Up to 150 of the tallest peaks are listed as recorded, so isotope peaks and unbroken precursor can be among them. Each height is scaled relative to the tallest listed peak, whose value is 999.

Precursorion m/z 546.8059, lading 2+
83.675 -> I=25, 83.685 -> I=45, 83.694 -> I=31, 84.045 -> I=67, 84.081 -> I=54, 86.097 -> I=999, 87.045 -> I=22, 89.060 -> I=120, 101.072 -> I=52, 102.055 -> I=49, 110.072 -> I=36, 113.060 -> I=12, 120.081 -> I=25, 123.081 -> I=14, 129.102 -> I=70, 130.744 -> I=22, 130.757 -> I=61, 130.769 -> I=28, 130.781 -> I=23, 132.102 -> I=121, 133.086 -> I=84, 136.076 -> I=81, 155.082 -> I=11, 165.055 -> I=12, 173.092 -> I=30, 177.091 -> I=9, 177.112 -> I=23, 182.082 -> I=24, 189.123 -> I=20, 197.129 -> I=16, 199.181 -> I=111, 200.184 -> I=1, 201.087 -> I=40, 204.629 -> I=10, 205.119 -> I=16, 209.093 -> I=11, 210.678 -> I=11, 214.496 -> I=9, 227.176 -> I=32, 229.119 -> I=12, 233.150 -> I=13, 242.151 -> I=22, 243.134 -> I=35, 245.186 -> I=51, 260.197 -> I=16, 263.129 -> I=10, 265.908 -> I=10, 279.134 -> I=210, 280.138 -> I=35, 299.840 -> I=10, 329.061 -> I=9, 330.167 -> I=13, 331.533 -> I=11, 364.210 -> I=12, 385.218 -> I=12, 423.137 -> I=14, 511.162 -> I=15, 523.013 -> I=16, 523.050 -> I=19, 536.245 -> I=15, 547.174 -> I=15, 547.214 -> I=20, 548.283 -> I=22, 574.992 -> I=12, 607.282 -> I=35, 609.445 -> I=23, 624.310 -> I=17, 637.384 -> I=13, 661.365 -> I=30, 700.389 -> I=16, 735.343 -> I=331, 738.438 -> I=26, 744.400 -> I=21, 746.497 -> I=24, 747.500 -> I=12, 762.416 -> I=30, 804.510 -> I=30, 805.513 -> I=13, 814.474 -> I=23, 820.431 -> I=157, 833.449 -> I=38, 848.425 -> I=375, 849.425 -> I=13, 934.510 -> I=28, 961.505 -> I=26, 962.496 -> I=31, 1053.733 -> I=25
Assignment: TRYDAQLIL
Confidence: confident
Modifications: none
Elemental formula: C49H81N13O15
Theoretical neutral mass: 1091.5975 Da
Error: -0.2 ppm
Cleavages seen: 5 of 8
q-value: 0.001
Source protein: Histone-lysine N-methyltransferase KMT5B (KMT5B, Q4FZB7)
Protein's organism: Homo sapiens
Measured neutral mass: 1091.597 Da
Ions assigned:
| m/z | ion |
|---|---|
| 84.045 | immonium Q-17 |
| 86.097 | immonium L/I |
| 101.072 | immonium Q |
| 132.102 | y1 |
| 136.076 | immonium Y |
| 227.176 | y2-18 |
| 242.151 | internal QL |
| 245.186 | y2 |
| 536.245 | b4 |
| 607.282 | b5 |
| 735.343 | b6 |
| 820.431 | a7 |
| 848.425 | b7 |
| 849.425 | b7+i |
| 961.505 | b8 |

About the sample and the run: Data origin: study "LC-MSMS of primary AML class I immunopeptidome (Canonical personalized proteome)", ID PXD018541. The sample was obtained from Homo sapiens. The sample: material: leukemic blasts; clinical group: acute myeloid leukemia; extract: MHC class I peptides. Digestion: none; peptides measured without protease treatment. The measurements were made on Q Exactive HF.